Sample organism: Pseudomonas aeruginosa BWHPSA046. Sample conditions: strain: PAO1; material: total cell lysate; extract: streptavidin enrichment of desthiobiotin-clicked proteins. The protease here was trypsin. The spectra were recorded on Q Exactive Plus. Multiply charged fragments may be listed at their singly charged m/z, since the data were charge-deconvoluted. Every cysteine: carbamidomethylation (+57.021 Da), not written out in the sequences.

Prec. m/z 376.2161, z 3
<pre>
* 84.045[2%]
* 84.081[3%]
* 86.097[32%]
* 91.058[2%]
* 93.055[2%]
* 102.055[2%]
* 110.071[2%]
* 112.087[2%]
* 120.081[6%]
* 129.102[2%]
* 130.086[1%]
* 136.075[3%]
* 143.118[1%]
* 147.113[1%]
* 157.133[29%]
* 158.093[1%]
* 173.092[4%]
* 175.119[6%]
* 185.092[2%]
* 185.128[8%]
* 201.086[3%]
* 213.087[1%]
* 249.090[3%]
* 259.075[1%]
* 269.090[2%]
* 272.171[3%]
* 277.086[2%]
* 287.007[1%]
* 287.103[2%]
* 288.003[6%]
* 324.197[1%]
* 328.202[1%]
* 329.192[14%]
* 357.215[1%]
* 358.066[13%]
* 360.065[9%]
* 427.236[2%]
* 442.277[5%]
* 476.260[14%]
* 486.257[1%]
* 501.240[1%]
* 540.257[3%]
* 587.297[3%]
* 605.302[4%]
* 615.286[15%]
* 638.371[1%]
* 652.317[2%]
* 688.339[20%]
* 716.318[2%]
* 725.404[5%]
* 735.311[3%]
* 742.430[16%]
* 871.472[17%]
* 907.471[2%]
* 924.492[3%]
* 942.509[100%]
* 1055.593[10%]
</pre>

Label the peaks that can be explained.
* 84.045 = immonium E-H2O
* 86.097 = immonium L/I
* 102.055 = immonium E
* 112.087 = immonium R-NH3
* 157.133 = a2
* 158.093 = y1-NH3
* 173.092 = int AE-CO
* 175.119 = y1
* 185.128 = b2
* 201.086 = int AE
* 328.202 = y6++
* 427.236 = y8-H2O++
* 442.277 = y4
* 638.371 = y6-NH3
* 725.404 = y7-NH3
* 742.430 = y7
* 871.472 = y8
* 924.492 = y9-H2O
* 942.509 = y9
* 1055.593 = y10

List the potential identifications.
1. ALAESGRPLGR (confidence 99%)

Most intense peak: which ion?
The peak at m/z 942.509 comes from y9, that is, the last 9 residues (AESGRPLGR), charge 1+.

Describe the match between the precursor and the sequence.
Against the calculated m/z of 376.2158, the error is +0.9 ppm.

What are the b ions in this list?
b2.